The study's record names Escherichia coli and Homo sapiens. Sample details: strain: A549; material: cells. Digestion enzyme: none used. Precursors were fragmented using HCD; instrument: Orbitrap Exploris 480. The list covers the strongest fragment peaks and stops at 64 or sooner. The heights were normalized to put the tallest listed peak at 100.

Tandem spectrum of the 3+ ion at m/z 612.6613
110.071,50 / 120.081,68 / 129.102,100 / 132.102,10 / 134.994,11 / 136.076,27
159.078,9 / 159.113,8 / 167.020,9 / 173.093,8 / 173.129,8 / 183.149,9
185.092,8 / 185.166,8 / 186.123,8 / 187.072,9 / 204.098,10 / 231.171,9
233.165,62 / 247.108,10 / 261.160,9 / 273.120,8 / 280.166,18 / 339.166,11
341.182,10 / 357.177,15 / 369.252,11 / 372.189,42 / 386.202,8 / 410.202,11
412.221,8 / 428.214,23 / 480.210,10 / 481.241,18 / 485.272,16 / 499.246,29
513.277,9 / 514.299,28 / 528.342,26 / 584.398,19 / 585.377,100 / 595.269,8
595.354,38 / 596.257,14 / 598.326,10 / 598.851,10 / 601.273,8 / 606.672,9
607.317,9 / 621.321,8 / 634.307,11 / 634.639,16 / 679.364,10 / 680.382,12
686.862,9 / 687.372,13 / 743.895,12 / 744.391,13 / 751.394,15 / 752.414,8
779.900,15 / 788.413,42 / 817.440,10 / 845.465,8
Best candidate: FITDHIRHHAKYLNA
Estimated confidence: 90%
Mods: none
Elemental formula: C84H126N26O21
Bonds covered: 3 of 14
Taxon: Homo sapiens
Precursor neutral mass: 1834.962 Da
Order not fixed by the main ion series: F1-I2, T3-D4, H5-L13, N14-A15
Matched peaks: 110.07 = immonium H; 120.08 = immonium F; 136.08 = immonium Y; 187.07 = y2-NH3; 204.10 = y2; 233.17 = a2; 261.16 = b2; 680.38 = y11 2+; 751.39 = b12-H2O 2+; 779.90 = y13-NH3 2+; 788.41 = y13 2+